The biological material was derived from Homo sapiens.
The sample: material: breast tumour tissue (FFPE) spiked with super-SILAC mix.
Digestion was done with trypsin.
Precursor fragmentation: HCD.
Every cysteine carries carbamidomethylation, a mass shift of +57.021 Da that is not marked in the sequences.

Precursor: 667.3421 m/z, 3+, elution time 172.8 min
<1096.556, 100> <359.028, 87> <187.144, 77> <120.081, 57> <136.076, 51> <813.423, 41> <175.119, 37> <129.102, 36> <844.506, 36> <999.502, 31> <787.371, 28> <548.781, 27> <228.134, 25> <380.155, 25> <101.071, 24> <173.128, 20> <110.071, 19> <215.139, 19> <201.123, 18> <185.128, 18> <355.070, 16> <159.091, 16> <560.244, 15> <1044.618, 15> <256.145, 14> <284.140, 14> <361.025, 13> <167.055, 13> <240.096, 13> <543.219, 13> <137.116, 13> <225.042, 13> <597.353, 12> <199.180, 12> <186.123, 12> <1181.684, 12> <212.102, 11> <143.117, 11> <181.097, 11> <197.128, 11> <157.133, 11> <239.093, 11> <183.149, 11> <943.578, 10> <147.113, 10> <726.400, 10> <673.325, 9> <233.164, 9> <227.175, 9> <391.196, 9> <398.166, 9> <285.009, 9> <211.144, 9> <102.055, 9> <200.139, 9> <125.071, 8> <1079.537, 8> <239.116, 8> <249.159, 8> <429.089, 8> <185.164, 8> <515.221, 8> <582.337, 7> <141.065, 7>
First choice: QGAGTYLNVPWSEFFKR (prob. 0.90)
Theoretical neutral mass: 1998.9952 Da | Error: +4.6 ppm | Explained intensity: 40% | Bond coverage: 5 of 16 | Protein: L-fucose kinase (FCSK, Q8N0W3) | Protein's organism: Homo sapiens
Fragment assignments:
<1096.556, 100> [y8] <359.028, 87> [?] <187.144, 77> [?] <120.081, 57> [immonium F] <136.076, 51> [immonium Y] <813.423, 41> [y6] <175.119, 37> [y1] <129.102, 36> [?] <844.506, 36> [?] <999.502, 31> [y7] <787.371, 28> [b8-H2O] <548.781, 27> [y8^2] <228.134, 25> [?] <380.155, 25> [?] <101.071, 24> [a1] <173.128, 20> [?] <110.071, 19> [?] <215.139, 19> [?] <201.123, 18> [?] <185.128, 18> [?] <355.070, 16> [?] <159.091, 16> [immonium W] <560.244, 15> [b6-H2O] <1044.618, 15> [?] <256.145, 14> [?] <284.140, 14> [?] <361.025, 13> [?] <167.055, 13> [?] <240.096, 13> [b3-NH3] <543.219, 13> [?] <137.116, 13> [?] <225.042, 13> [?] <597.353, 12> [y4] <199.180, 12> [?] <186.123, 12> [?] <1181.684, 12> [?] <212.102, 11> [?] <143.117, 11> [?] <181.097, 11> [?] <197.128, 11> [?] <157.133, 11> [?] <239.093, 11> [?] <183.149, 11> [?] <943.578, 10> [?] <147.113, 10> [?] <726.400, 10> [?] <673.325, 9> [b7-H2O] <233.164, 9> [?] <227.175, 9> [?] <391.196, 9> [int(YLN)] <398.166, 9> [b5-NH3] <285.009, 9> [?] <211.144, 9> [?] <102.055, 9> [immonium E] <200.139, 9> [?] <125.071, 8> [?] <1079.537, 8> [y8-NH3] <239.116, 8> [b3-H2O] <249.159, 8> [?] <429.089, 8> [?] <185.164, 8> [?] <515.221, 8> [?] <582.337, 7> [?] <141.065, 7> [?]